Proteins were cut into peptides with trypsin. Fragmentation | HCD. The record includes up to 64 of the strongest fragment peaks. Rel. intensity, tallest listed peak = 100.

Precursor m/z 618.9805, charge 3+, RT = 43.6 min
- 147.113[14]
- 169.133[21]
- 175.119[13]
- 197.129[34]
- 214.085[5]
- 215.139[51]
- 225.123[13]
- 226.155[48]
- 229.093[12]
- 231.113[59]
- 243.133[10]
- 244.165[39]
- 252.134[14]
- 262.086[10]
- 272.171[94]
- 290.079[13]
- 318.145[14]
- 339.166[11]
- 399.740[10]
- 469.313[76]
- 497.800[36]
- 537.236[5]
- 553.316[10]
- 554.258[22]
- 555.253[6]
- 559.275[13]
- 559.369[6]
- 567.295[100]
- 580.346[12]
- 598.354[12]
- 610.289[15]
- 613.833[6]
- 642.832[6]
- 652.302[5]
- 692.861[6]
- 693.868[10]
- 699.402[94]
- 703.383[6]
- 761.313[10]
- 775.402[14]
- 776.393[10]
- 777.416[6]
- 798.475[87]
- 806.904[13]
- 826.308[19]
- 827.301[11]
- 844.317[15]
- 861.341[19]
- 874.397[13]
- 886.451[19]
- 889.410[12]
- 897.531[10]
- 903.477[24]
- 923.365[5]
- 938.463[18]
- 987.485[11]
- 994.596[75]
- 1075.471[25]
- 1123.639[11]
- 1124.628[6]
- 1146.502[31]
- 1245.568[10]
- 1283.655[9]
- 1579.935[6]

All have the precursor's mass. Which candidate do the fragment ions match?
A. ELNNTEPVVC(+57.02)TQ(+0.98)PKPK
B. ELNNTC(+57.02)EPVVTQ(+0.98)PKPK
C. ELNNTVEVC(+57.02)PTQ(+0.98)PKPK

Option B, ELNNTC(+57.02)EPVVTQ(+0.98)PKPK.

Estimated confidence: high
Labelled peaks: 147.113 [y1]; 169.133 [int PV-CO]; 197.129 [int PV]; 215.139 [a2]; 225.123 [b2-H2O]; 226.155 [y2-H2O]; 229.093 [int NN]; 243.133 [b2]; 244.165 [y2]; 262.086 [int TC(+57.02)]; 290.079 [int C(+57.02)E]; 339.166 [b3-H2O]; 399.740 [y7^2]; 469.313 [y4]; 497.800 [y9^2]; 553.316 [y10-H2O^2]; 554.258 [b5-H2O]; 598.354 [y5]; 692.861 [y12^2]; 699.402 [y6]; 798.475 [y7]; 806.904 [y14^2]; 844.317 [b7-NH3]; 861.341 [b7]; 897.531 [y8]; 994.596 [y9]; 1123.639 [y10]; 1283.655 [y11]